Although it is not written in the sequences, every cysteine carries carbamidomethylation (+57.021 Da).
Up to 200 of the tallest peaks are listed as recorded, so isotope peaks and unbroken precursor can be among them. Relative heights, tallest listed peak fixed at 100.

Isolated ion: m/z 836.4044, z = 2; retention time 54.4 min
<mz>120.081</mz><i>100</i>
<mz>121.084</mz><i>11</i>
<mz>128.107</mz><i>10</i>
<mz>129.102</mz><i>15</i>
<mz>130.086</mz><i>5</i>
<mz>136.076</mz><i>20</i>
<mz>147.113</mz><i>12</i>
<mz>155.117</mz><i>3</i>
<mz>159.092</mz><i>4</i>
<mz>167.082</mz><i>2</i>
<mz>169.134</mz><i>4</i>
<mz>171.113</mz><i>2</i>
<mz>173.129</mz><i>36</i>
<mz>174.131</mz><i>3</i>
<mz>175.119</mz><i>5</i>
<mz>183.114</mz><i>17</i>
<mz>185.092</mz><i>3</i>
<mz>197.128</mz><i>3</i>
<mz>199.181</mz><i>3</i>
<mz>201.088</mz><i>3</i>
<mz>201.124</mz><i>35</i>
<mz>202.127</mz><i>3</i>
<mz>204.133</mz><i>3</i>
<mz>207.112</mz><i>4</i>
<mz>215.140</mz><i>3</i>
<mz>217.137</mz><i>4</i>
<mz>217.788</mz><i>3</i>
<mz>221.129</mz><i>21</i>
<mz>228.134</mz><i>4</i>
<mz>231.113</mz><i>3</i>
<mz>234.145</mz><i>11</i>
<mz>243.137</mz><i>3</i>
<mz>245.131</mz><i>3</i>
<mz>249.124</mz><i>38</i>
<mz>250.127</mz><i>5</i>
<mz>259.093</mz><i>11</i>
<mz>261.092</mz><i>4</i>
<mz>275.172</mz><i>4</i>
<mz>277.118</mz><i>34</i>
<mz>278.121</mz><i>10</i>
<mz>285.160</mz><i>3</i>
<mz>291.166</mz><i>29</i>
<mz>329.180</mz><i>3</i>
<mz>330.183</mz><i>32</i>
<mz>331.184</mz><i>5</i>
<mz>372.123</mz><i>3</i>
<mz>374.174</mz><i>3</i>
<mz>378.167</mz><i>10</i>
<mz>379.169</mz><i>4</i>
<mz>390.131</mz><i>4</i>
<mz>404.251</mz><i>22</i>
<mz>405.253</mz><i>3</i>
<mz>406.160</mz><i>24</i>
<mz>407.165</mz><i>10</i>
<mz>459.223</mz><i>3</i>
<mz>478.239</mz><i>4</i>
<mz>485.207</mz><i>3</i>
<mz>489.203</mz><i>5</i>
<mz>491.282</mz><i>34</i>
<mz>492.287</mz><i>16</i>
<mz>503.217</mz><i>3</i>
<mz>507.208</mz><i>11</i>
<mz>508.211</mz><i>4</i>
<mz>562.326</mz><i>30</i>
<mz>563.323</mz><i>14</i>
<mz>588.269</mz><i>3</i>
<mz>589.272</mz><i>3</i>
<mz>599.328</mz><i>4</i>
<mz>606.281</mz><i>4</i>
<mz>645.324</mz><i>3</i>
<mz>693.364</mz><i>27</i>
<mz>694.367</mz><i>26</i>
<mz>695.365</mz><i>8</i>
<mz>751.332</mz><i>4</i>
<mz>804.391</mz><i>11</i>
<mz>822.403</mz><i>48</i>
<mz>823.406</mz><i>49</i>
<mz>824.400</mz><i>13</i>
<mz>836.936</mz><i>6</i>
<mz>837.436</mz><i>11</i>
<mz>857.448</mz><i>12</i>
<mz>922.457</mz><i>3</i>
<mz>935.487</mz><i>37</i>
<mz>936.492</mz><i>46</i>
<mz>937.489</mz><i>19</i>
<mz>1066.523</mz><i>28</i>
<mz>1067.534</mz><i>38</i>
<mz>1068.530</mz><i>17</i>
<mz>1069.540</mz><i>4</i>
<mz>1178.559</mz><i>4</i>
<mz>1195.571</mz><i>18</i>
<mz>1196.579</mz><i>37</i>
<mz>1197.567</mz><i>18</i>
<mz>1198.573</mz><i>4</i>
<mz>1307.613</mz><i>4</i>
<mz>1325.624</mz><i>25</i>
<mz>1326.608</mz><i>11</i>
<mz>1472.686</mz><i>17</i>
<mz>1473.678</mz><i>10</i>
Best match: VTFEEMLEMASLGSK (secure)
Molecular formula: C72H118N16O25S2; Theoretical neutral mass: 1670.7895 Da; Precursor mass error: +2.8 ppm; Matched intensity: 65%
Explained peaks:
imm(F): 120.081
y8 isotope: 823.406
y8: 822.403
internal-TF: 249.124
y9: 935.487
a2: 173.129
b2: 201.124
internal-FE: 277.118
y5: 491.282
b3-H2O: 330.183
y6: 562.326
y3: 291.166
y10: 1066.523
y7: 693.364
internal-FEE: 406.160
y4: 404.251
internal-TF-CO: 221.129
y11: 1195.571
b2-H2O: 183.114
y5 isotope: 492.287
y1-H2O: 129.102
y1: 147.113
internal-TFEE: 507.208
y2: 234.145
imm(F) isotope: 121.084
y8-H2O: 804.391
internal-EE: 259.093
internal-FEE isotope: 407.165
internal-TFE: 378.167
internal-FE isotope: 278.121
internal-TF isotope: 250.127
y1-NH3: 130.086
b3-H2O isotope: 331.184
internal-TFEE isotope: 508.211
internal-ML-CO: 217.137
internal-EM: 261.092
internal-TFE isotope: 379.169
b5: 606.281
internal-EEM: 390.131
internal-TF-H2O: 231.113
internal-EML: 374.174
b2 isotope: 202.127
internal-EEML: 503.217
internal-EEM-H2O: 372.123
internal-ASLG: 329.180
b5-H2O: 588.269
b4-H2O: 459.223
y4 isotope: 405.253
a2 isotope: 174.131
internal-ML: 245.131
internal-LG: 171.113

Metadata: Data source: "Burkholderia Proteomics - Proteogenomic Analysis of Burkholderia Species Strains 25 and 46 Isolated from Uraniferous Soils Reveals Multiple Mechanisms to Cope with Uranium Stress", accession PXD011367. Source species: Burkholderia sp. H5.7(2011). The sample: strain: SRS-46; genome: SAMN08567954; material: cells; treatment: untreated (no uranium); dose: 0 µM uranium; time: 1 day; medium: 4 M medium with 0.04% yeast extract. Digest: trypsin. The measurements were made on Q Exactive.